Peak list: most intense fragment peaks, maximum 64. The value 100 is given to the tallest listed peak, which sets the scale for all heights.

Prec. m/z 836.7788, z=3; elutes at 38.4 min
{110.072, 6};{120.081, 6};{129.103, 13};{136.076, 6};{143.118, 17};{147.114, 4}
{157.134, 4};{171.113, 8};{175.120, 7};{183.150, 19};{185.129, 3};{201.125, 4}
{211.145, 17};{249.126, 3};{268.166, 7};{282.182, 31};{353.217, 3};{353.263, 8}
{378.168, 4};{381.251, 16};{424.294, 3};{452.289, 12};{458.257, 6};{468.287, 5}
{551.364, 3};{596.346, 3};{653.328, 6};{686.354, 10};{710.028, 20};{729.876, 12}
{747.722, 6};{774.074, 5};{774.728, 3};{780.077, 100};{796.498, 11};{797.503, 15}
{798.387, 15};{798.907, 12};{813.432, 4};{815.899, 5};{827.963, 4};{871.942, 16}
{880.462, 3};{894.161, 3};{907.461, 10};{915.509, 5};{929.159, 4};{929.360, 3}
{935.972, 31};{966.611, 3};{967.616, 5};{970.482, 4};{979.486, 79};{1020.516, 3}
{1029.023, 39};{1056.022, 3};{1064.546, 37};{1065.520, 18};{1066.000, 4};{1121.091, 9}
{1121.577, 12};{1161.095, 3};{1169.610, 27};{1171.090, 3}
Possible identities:
1. AVPLAVSGAFHSPLMDEAARELAR, probability 99%
Modifications: none
Elemental formula: C110H178N32O33S
Calculated monoisotopic mass: 2507.2955 Da
Precursor error: +7.6 ppm
Share of listed intensity explained: 73%
Cleavages seen: 12 of 23
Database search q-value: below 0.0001
Protein: Malonyl CoA-acyl carrier protein transacylase (fabD, Q72CN4)
Protein positions: 193-216
Protein's organism: Nitratidesulfovibrio vulgaris
Explained peaks: 110.072 [imm H] | 120.081 [imm F] | 143.118 [a2] | 157.134 [internal LA-CO] | 171.113 [b2] | 175.120 [y1] | 183.150 [internal PL-CO] | 185.129 [internal LA] | 211.145 [internal PL] | 268.166 [b3] | 282.182 [internal PLA] | 381.251 [b4] | 424.294 [a5] | 452.289 [b5] | 458.257 [y8²⁺] | 468.287 [internal PLAVS] | 551.364 [b6] | 686.354 [y12²⁺] | 729.876 [y13²⁺] | 747.722 [y21³⁺] | 780.077 [y22³⁺] | 871.942 [y15²⁺] | 907.461 [y16²⁺] | 915.509 [y8] | 935.972 [y17²⁺] | 970.482 [y18-H2O²⁺] | 979.486 [y18²⁺] | 1020.516 [y19-NH3²⁺] | 1029.023 [y19²⁺] | 1056.022 [y20-NH3²⁺] | 1064.546 [y20²⁺] | 1121.091 [y21²⁺] | 1161.095 [y22-NH3²⁺] | 1169.610 [y22²⁺]

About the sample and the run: Organisms in this study: Nitratidesulfovibrio vulgaris str. Hildenborough and Methanococcus maripaludis S2. Sample details: material: whole cells; medium: CCMA medium, anaerobic, 37 °C; time: stationary phase. Proteins were subjected to digestion with trypsin. Spectra were acquired by HCD fragmentation; the instrument was Orbitrap Exploris 480.